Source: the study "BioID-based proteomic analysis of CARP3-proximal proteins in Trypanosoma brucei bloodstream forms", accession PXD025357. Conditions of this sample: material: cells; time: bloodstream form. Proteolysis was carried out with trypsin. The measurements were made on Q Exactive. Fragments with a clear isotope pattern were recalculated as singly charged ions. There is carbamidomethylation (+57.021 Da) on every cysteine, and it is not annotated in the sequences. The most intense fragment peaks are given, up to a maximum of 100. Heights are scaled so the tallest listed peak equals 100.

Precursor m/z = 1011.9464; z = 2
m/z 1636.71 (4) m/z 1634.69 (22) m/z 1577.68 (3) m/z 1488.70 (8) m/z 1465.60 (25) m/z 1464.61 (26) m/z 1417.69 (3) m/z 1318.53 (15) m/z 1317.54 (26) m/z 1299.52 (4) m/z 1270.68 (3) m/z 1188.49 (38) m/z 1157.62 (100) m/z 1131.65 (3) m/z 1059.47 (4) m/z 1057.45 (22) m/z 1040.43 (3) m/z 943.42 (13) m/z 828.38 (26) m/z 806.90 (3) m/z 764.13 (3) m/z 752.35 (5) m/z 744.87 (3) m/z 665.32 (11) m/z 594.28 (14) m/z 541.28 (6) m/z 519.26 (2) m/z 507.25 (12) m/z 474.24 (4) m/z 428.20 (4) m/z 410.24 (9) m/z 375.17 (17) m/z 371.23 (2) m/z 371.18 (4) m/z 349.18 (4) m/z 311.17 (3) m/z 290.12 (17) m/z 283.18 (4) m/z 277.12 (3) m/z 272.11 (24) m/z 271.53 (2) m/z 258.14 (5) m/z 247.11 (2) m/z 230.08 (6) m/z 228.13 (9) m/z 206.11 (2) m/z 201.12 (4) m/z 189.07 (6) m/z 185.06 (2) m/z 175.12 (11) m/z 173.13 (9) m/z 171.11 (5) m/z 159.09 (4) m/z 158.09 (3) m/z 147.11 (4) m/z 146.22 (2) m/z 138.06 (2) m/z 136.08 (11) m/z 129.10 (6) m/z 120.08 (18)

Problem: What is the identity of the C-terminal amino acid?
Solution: Residue: arginine (R).

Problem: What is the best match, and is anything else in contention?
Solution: GMTVGLFEMNDYASGTSSR 99%

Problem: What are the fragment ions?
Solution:
* 1188.49 = y11+
* 1317.54 = y12+
* 828.38 = y8+
* 1464.61 = y13+
* 272.11 = b3-H2O+
* 1057.45 = y10+
* 1634.69 = y15+
* 120.08 = F immonium
* 290.12 = b3+
* 594.28 = y6+
* 943.42 = y9+
* 507.25 = y5+
* 175.12 = y1+
* 136.08 = Y immonium
* 665.32 = y7+
* 173.13 = internal-TV-CO
* 189.07 = b2+
* 230.08 = internal-ND
* 541.28 = b6-H2O+
* 258.14 = internal-TVG
* 171.11 = internal-GL
* 1299.52 = y12-H2O+
* 349.18 = y3+
* 371.18 = b4-H2O+
* 428.20 = b5-H2O+
* 201.12 = internal-TV
* 158.09 = y1-NH3+
* 1040.43 = y10-NH3+
* 1577.68 = y14+
* 277.12 = internal-FE
* 371.23 = internal-TVGL

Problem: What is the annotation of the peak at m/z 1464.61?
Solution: m/z 1464.61 = y13+; the last 13 residues (FEMNDYASGTSSR), charge 1+.

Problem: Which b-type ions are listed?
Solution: b2 and b3.

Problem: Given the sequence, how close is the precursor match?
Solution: Referenced to the computed m/z of 1011.9484, the error is -2.0 ppm.